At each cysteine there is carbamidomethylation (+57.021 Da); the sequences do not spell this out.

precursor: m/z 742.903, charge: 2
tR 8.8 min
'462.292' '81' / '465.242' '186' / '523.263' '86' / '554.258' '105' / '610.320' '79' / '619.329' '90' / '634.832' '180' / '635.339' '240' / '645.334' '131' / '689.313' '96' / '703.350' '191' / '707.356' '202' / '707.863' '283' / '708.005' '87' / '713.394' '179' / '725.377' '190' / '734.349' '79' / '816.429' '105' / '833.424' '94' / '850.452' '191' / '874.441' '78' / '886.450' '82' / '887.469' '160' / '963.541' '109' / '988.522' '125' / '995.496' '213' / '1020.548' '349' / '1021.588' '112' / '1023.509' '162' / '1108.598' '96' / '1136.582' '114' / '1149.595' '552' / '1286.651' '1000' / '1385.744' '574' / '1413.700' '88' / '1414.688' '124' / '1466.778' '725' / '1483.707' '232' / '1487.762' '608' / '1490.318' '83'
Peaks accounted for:
462.29 → y4
713.39 → y6 +NH
850.45 → y7 +H
963.54 → y8 +L
1020.55 → y9 +G
1149.60 → y10 +E
1286.65 → y11 +H
1385.74 → y12 +V
465.24 → b4
635.34 → b6 +GL
886.45 → b8 +HN
1023.51 → b9 +H
1136.58 → b10 +L
619.33 → b11 2+ +T
833.42 → y7-NH3
634.83 → y11-H2O 2+
610.32 → b11-H2O 2+
1108.60 → a10
Assignment: VVHEGLHNHLTTK (very strong)
Modified residues: none; Chemical formula: C65H105N21O19; Intensity explained: 52%; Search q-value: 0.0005; Measured neutral mass: 1483.791 Da; Cleavage: one end was not made by the enzyme

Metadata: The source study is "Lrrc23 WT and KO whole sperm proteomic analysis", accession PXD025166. Sampled organism(s): Mus musculus. Recorded for this sample: material: sperm; genotype: Lrrc23 knockout; extract: urea lysate, trypsin digest. Cleaved with trypsin. Measured on timsTOF Pro.